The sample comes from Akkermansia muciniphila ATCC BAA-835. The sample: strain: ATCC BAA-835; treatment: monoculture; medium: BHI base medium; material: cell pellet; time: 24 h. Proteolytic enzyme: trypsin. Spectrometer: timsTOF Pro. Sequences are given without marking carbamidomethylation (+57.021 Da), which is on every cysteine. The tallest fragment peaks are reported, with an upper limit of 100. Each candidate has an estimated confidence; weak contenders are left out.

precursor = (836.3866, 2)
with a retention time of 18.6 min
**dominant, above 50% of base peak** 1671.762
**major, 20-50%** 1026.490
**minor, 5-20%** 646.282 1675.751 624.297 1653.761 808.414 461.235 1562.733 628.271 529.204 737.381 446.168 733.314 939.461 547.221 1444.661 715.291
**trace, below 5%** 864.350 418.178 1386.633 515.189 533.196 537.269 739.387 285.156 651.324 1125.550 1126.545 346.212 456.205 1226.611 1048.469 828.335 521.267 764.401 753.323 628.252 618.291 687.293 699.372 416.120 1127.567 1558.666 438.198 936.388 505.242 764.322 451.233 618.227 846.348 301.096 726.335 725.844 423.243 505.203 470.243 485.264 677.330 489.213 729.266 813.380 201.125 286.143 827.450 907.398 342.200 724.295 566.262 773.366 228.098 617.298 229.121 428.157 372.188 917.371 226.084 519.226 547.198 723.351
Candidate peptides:
1. LDGCTVSMALYDAAGK [confident]
Chemical formula: C70H114N18O25S2; Error: -3.4 ppm; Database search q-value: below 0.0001; Source protein: beta-galactosidase (Amuc_0824, B2UQC2); Taxon: Akkermansia muciniphila; Residues whose order the peaks leave open: A13-K16
Peak annotations:
y4 346.212
y5 461.235
y6 624.297
y7 737.381
y8 808.414
y9 939.461
y10 1026.490
y11 1125.550
y12 1226.611
y13 1386.633
y15 1558.666
b2 229.121
b3 286.143
b4 446.168
b5 547.221
b6 646.282
b7 733.314
b8 864.350
b10 1048.469
y10-NH3^2 505.242
b4-H2O 428.157
b5-H2O 529.204
b6-H2O 628.271
b8-H2O 846.348
b9-H2O 917.371
a2 201.125
a5 519.226
a6 618.291
p 1671.762
y11 isotope 1126.545